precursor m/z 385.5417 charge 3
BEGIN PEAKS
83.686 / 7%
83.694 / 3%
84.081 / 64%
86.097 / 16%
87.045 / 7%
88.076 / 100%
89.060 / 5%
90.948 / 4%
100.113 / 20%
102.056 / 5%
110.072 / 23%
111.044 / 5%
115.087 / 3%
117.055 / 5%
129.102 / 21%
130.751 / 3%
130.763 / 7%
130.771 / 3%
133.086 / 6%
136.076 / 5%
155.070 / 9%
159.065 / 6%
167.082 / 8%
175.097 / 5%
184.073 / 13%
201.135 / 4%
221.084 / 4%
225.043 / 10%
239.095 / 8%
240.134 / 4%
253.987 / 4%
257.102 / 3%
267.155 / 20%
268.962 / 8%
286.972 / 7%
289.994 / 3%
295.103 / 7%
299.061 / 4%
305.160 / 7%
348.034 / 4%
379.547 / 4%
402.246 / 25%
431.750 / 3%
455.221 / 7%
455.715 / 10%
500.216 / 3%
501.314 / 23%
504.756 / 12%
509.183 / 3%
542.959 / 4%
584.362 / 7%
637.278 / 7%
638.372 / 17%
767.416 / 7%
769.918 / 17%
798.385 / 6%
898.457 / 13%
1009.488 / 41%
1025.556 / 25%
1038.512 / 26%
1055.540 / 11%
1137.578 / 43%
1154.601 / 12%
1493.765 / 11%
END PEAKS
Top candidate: KQMEHVQRV (confident)
Modified residues: none; Molecular formula: C48H83N17O14S; Calculated monoisotopic mass: 1153.6026 Da; Error: +0.6 ppm; Matched intensity: 31%; Backbone bonds with an ion: 5 of 8; Organism: Homo sapiens
Interpreted peaks: 402.246 = y3, 501.314 = y4, 638.372 = y5, 767.416 = y6, 898.457 = y7, 1009.488 = y8-NH3, 504.756 = y8-H2O++, 240.134 = b2-NH3, 500.216 = b4-NH3, 637.278 = b5-NH3, 84.081 = imm K-NH3, 102.056 = imm E, 110.072 = imm H

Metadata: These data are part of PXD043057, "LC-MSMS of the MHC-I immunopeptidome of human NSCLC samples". The sample derives from Homo sapiens. Sample details: material: lung tumor tissue; clinical group: non-small cell lung carcinoma; extract: MHC class I immunoprecipitation (W6/32), eluted peptides. Which protease was used? None; the peptides were measured undigested. Instrument of acquisition: orbitrap.